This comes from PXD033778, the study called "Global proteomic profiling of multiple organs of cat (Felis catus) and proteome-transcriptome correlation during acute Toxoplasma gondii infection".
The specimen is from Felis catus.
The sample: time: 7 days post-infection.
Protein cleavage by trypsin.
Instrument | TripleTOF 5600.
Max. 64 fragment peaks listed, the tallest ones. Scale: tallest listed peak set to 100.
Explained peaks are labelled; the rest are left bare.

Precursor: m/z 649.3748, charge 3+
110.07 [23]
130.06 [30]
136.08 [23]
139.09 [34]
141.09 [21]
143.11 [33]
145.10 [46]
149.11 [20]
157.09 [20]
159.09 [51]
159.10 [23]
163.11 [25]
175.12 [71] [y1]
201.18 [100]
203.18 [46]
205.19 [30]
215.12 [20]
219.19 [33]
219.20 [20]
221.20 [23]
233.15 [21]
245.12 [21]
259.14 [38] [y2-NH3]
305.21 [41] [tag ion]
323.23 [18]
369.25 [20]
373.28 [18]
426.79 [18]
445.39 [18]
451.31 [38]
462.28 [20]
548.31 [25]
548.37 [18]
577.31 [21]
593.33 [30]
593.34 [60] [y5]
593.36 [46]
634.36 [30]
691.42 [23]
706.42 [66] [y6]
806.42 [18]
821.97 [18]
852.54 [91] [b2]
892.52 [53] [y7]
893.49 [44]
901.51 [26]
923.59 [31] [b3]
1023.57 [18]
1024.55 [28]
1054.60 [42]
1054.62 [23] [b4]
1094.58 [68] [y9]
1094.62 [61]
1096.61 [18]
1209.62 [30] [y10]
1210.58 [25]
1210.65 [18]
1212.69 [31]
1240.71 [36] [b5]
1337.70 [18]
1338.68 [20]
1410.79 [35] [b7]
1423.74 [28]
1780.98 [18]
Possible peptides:
1) (+304.21)-K(+304.21)DAMWIGFITR | 99%
Precursor error: -2.2 ppm
Taxon: Felis catus
Precursor neutral mass: 1945.103 Da
Order not shown by the fragments: F8-T10